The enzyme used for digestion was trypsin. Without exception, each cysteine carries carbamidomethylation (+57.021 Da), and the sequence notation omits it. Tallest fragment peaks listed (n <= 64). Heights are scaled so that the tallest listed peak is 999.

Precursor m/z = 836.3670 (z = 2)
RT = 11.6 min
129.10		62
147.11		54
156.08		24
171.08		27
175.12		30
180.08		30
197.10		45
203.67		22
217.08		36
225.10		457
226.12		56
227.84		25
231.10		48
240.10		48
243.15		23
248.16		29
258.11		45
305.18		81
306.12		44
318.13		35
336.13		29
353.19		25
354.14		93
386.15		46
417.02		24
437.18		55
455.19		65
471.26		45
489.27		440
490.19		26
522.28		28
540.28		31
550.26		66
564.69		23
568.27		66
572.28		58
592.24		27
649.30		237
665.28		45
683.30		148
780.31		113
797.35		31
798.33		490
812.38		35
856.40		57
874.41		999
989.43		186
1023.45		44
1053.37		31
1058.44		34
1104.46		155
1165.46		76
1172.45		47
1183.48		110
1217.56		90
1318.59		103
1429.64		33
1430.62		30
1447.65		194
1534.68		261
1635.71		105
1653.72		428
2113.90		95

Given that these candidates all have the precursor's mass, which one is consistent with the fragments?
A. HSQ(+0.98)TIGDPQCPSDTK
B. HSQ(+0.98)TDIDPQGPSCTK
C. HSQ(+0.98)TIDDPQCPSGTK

HSQ(+0.98)TIDDPQCPSGTK, option C. The counts of b and y ions that match are 11 for A, 15 for B and 21 for C.

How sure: firm, 99%
Labelled peaks:
ion	m/z
y8	874.41
b7	798.33
b2	225.10
y5	489.27
y14	1534.68
y6	649.30
y13	1447.65
y9	989.43
y10	1104.46
b6	683.30
b7-H2O	780.31
b10	1183.48
y12	1318.59
b3	354.14
y11	1217.56
y3	305.18
b10-H2O	1165.46
b5-H2O	550.26
b5	568.27
b4	455.19
y1-H2O	129.10
y8-H2O	856.40
int PQ	226.12
b4-H2O	437.18
y1	147.11
int Q(+0.98)T	231.10
int PQC	386.15
y5-H2O	471.26
a2	197.10
b9	1023.45
int SQ(+0.98)	217.08
y13-H2O	1429.64
a5	540.28
y13-NH3	1430.62
y2	248.16
b3-H2O	336.13
b10^2	592.24